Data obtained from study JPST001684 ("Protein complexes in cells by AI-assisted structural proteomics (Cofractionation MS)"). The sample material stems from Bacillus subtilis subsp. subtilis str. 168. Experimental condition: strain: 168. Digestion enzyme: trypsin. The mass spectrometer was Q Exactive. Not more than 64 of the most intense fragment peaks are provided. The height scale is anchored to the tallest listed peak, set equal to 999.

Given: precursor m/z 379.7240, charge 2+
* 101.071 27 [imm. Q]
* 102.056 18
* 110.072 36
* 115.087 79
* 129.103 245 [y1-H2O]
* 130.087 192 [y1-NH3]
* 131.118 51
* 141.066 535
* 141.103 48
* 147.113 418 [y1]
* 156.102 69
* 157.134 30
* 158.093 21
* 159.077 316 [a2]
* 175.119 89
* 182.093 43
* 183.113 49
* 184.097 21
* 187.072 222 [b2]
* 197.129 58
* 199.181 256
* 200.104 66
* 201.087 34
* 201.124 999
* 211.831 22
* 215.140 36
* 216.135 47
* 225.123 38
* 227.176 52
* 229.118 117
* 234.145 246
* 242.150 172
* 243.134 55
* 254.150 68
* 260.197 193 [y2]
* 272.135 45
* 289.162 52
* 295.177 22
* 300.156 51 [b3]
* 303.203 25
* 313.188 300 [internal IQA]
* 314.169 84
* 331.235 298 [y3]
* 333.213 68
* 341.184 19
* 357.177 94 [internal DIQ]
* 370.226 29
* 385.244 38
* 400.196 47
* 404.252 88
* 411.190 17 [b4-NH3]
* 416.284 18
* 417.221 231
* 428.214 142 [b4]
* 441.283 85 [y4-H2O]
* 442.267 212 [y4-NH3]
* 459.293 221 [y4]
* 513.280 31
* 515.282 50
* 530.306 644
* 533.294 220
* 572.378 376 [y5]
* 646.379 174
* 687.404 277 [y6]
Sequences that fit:
1. ADIQALK (0.99)
Modifications: none
Calculated monoisotopic mass: 757.4334 Da
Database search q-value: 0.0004
Protein match: 5-methyltetrahydropteroyltriglutamate--homocysteine methyltransferase (metE, P80877)
Residues: 380-386
Protein's organism: Bacillus subtilis
Order not fixed by the main ion series: none